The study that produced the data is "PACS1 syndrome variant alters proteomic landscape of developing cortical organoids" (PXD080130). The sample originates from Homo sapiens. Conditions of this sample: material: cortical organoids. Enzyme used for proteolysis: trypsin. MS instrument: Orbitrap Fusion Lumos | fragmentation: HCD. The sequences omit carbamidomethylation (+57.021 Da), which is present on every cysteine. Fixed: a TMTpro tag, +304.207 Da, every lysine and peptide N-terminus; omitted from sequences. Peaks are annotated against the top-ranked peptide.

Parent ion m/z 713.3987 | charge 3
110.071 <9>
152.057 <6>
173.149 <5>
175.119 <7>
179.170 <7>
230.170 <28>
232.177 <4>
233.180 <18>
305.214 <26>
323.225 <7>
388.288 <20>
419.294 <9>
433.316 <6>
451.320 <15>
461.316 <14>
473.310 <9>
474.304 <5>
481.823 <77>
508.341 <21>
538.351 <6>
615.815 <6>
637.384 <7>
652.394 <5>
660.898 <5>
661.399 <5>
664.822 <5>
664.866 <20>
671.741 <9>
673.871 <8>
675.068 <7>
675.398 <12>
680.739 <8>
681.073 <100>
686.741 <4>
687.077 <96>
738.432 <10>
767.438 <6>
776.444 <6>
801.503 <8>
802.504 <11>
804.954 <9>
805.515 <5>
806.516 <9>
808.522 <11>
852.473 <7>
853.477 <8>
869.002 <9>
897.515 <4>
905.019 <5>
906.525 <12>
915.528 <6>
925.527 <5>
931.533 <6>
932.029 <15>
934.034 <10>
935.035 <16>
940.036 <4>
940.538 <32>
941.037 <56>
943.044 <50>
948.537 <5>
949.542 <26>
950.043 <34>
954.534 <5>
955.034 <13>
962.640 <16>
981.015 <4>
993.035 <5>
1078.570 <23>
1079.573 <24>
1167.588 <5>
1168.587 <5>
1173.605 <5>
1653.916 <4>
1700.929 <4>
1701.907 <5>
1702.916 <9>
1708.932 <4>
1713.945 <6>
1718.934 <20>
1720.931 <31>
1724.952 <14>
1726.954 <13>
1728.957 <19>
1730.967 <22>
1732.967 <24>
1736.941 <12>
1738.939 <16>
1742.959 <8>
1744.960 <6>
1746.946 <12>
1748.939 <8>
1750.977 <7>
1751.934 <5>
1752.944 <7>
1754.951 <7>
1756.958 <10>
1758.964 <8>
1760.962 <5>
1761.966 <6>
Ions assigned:
481.823: b3-H3PO4++
305.214: cleaved tag
1079.573: y7 M+1
1078.570: y7
508.341: y2
962.640: b3-H3PO4
451.320: y1
461.316: b1
738.432: y4
680.739: precursor-H3PO4+++
637.384: y3
852.473: y5
433.316: a1
Call: RKS(+79.97)PENTEGK
Conf.: 90%
Modified residues: phosphorylation on S3
Molecular formula: C70[13C]21H156N19[15N]6O30P
Calculated monoisotopic mass: 2137.1714 Da
Explained intensity: 18%
Bond coverage: 7 of 9
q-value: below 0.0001
Source protein: High mobility group nucleosome-binding domain-containing protein 3 (HMGN3, Q15651)
Organism: Homo sapiens
Neutral mass: 2137.174 Da
Residues the ladder does not order: K2-S3, P4-E5